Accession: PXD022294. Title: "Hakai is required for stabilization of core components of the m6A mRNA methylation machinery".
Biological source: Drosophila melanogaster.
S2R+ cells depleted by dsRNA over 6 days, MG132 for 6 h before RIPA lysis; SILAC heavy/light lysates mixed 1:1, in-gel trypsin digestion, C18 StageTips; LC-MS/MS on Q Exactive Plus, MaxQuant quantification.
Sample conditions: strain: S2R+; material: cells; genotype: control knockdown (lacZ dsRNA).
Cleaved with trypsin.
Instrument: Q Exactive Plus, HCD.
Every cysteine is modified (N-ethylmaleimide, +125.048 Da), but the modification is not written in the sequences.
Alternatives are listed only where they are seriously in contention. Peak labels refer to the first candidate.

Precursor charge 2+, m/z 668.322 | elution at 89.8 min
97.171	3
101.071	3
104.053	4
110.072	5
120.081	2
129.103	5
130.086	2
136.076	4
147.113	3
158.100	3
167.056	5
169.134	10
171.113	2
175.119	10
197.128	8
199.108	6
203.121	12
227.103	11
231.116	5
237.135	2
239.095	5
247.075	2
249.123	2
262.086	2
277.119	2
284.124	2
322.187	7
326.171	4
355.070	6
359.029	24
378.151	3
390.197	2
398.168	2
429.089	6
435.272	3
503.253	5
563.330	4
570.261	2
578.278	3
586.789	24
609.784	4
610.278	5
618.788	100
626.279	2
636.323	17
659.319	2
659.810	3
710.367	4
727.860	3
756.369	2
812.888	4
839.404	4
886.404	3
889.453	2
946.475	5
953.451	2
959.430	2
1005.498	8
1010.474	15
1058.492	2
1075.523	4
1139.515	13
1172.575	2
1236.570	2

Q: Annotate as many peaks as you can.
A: 175.119 = y1 +R; 322.187 = y2 +F; 435.272 = y3 +I; 563.330 = y4 +Q; 710.367 = y5 +M[+15.9949]; 839.404 = y6 +E; 953.451 = y7 +N; 1010.474 = y8 +G; 1139.515 = y9 +E; 570.261 = y9^2+; 1236.570 = y10 +P; 618.788 = y10^2+; 197.128 = b2 +VP; 326.171 = b3 +E; 626.279 = b6 +GNE; 889.453 = y7-CH4SO; 946.475 = y8-CH4SO; 1075.523 = y9-CH4SO; 1172.575 = y10-CH4SO; 586.789 = y10-CH4SO^2+; 609.784 = y10-H2O^2+; 610.278 = y10-NH3^2+; 169.134 = a2; 636.323 = prec-CH4SO^2+; 659.319 = prec-H2O^2+; 659.810 = prec-NH3^2+; 199.108 = internal PE-CO; 227.103 = internal PE; 284.124 = internal PEG; 398.168 = internal PEGN; 101.071 = imm. Q; 104.053 = imm. M; 120.081 = imm. F

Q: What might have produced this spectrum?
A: VPEGNEM[+15.9949]QIFR (confidence 99%)

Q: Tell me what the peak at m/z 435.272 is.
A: Peak at m/z 435.272, assigned y3: the last 3 residues (IFR), charge 1+.

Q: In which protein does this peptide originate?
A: Protein flightless-1 (fliI, Q24020), residues 813 to 823.

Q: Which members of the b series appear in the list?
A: b2, b3 and b6.

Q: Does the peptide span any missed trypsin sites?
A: No, none.